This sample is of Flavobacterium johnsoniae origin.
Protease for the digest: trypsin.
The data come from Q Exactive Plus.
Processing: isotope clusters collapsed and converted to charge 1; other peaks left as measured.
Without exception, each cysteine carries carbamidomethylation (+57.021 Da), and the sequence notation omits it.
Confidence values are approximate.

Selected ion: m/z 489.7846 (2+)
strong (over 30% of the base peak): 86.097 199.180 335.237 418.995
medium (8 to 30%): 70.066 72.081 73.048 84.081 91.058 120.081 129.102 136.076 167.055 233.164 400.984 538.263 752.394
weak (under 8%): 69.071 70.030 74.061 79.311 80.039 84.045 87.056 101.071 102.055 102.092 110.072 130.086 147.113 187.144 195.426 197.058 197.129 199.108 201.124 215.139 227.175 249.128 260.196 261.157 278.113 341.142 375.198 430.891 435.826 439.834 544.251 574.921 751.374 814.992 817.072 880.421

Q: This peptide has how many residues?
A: The peptide is 8 residues long.

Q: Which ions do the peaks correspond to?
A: [(147.11, "y1"), (261.16, "y2"), (375.20, "y3"), (538.26, "y4"), (752.39, "y6"), (227.18, "b2"), (129.10, "y1-18"), (130.09, "y1-17"), (199.18, "a2"), (74.06, "Imm-T"), (84.08, "Imm-K-17"), (86.10, "Imm-L/I"), (87.06, "Imm-N"), (136.08, "Imm-Y")]

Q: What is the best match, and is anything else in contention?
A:
#1 IITIYNNK	confident, 99%

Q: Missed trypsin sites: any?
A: It has none.

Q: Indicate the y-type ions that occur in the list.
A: y1, y2, y3, y4 and y6.